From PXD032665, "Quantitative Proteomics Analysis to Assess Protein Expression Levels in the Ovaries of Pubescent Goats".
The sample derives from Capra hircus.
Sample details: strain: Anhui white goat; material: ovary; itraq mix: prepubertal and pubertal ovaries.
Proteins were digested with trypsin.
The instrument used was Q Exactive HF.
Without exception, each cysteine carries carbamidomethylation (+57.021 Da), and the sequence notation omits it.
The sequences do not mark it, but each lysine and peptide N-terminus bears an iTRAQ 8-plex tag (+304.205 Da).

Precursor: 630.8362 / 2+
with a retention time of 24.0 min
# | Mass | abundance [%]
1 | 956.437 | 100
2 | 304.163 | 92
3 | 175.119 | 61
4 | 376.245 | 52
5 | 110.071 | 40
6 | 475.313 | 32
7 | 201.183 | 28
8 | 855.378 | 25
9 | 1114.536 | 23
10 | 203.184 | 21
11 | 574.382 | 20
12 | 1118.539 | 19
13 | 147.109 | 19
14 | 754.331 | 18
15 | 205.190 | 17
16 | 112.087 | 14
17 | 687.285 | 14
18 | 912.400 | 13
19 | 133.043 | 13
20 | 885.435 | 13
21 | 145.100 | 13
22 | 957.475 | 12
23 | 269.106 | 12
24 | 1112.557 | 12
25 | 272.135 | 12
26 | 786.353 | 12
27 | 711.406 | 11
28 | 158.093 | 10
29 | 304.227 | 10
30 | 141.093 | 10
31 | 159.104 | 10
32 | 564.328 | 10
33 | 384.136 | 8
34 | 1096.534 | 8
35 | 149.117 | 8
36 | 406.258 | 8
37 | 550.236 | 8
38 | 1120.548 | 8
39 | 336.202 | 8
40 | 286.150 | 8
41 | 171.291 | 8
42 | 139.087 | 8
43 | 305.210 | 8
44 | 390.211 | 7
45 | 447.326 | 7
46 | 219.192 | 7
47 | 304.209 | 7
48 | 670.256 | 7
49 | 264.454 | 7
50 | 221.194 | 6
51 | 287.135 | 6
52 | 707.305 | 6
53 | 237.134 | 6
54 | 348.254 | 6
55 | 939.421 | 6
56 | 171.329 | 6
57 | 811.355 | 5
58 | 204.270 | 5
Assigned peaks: 175.119 y1+ | 304.163 y2+ | 550.236 y4+ | 687.285 y5+ | 786.353 y6+ | 885.435 y7+ | 376.245 b1+ | 475.313 b2+ | 574.382 b3+ | 158.093 y1-NH3+ | 286.150 y2-H2O+ | 287.135 y2-NH3+ | 670.256 y5-NH3+ | 348.254 a1+ | 447.326 a2+ | 237.134 int VH | 269.106 int HM | 336.202 int VVH | 110.071 imm H | 112.087 imm R-NH3 | 305.210 cleaved tag
Matches:
1. AVVHMDER | 0.99
Backbone bonds with an ion: 6 of 7 | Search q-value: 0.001 | Neutral mass: 1259.658 Da | Stretches of unproven order: M5-D6